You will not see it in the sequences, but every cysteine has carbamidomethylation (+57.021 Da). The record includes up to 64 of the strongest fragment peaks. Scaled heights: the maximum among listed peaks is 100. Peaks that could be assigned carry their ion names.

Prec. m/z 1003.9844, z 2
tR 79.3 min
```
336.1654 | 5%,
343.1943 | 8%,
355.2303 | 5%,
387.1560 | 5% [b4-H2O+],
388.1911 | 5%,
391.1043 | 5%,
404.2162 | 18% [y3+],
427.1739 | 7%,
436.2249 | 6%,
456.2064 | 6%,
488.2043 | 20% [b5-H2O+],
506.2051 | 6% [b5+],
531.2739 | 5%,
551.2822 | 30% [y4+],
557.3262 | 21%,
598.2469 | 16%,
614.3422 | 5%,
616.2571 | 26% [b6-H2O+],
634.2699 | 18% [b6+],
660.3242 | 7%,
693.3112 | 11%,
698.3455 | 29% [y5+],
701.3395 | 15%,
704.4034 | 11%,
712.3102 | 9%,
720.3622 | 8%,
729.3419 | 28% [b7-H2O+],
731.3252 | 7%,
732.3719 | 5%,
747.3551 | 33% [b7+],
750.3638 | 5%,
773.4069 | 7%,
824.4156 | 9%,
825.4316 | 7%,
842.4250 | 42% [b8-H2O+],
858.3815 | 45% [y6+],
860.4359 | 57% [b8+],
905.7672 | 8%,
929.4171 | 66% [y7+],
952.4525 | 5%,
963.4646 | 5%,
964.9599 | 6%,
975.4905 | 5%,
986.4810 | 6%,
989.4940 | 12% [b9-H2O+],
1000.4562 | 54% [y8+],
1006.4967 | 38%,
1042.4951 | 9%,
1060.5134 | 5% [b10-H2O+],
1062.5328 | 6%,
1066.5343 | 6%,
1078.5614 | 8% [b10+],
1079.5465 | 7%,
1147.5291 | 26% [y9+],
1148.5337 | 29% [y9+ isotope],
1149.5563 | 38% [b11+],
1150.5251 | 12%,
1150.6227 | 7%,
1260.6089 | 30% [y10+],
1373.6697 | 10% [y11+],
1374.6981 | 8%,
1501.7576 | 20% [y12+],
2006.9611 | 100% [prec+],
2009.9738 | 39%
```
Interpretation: SSETTQLLFAACFFQEK (almost certain, 99%)
Molecular formula: C90H135N21O29S
Precursor mass error: +4.3 ppm
Intensity explained: 68%
Cleavages seen: 10 of 16
Protein match: WGR domain-containing protein, predicted DNA-binding domain in MolR (SAMN05444388_102266, A0A1M5IV17)
Protein positions: 888-904
Taxon: Flavobacterium johnsoniae
Precursor neutral mass: 2005.954 Da
Order not shown by the fragments: S1-T5, Q15-K17

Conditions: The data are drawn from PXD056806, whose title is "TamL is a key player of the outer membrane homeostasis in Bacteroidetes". The sample material stems from Flavobacterium johnsoniae. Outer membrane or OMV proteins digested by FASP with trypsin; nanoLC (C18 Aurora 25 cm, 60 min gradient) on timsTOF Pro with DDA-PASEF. Experimental condition: medium: CYE medium. Peptides were generated by digestion with trypsin. Instrument for these spectra: timsTOF Pro.